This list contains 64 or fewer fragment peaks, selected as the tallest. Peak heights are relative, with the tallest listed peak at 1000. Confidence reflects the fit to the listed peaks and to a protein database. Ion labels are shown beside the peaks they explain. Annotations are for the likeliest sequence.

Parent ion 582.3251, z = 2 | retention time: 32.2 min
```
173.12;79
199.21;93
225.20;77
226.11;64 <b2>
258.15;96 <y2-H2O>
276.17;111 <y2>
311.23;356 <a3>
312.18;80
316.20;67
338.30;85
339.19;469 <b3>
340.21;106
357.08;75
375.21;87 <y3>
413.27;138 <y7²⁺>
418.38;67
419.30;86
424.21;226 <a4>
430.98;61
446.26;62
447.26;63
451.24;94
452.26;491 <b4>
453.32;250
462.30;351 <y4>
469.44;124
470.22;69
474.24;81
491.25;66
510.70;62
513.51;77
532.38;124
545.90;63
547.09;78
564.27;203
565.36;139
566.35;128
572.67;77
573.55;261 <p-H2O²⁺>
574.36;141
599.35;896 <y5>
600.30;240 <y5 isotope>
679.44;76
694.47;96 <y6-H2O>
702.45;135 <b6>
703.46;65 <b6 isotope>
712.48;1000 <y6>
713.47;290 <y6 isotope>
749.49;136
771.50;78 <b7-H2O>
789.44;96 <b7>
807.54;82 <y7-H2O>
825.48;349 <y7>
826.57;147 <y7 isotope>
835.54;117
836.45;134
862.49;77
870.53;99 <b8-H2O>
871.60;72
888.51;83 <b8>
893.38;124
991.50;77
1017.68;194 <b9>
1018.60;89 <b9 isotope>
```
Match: [-17.0265]-QNIIIHSVEK (0.99)
Mods: cyclisation to pyroglutamate on the N-terminus
Elemental formula: C52H86N14O16
Explained intensity: 65%
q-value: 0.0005
Observed mass: 1162.636 Da
Residues whose order the peaks leave open: Q1-N2

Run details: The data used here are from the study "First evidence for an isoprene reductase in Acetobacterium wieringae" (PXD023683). Sample conditions: organism: enrichment culture (Acetobacterium wieringae and Comamonas sp.); material: cells; medium: H2/bicarbonate minimal medium; treatment: isoprene; time: 10 days. The protease used was trypsin. The mass spectrometer used was Orbitrap Fusion Lumos, with HCD as the fragmentation method. The fragment scans are low resolution (about ±0.5 m/z).